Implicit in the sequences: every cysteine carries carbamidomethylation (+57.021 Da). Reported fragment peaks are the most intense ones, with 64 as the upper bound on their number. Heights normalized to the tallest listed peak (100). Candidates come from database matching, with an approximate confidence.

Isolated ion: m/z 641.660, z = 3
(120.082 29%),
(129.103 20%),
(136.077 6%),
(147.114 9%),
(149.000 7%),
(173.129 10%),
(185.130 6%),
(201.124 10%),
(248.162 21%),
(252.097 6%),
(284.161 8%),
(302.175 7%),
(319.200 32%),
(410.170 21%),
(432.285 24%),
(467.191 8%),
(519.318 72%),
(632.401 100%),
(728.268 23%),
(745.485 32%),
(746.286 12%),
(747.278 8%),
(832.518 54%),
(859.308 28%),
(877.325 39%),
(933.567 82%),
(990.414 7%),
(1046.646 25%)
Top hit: DGPSAGCTMITSLLSLATK
Confidence in the match: confident
Calculated monoisotopic mass: 1921.9489 Da; Explained intensity: 92%; Backbone bonds with an ion: 11 of 18; Order not fixed by the main ion series: D1-T8
Annotation: 129.103 y1-H2O; 147.114 y1; 173.129 internal SL-CO; 185.130 internal LA; 201.124 internal SL; 248.162 y2; 252.097 b3-H2O; 302.175 y3-NH3; 319.200 y3; 410.170 b5-H2O; 432.285 y4; 467.191 b6-H2O; 519.318 y5; 632.401 y6; 728.268 b8-H2O; 745.485 y7; 746.286 b8; 832.518 y8; 859.308 b9-H2O; 877.325 b9; 933.567 y9; 990.414 b10; 1046.646 y10

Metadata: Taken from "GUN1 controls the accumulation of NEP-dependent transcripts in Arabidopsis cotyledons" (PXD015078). In terms of species, the sample is from Arabidopsis thaliana. Soluble protein extracts from 6-day-old seedlings grown on plates with or without the plastid translation inhibitor lincomycin were analysed by DDA proteomics to find chloroplast transit peptide fragments. Wild type and gun1 mutants were compared; the runs here are wild type (Col-0) only. Peptides were generated by digestion with trypsin. Mass spectrometer: Q Exactive.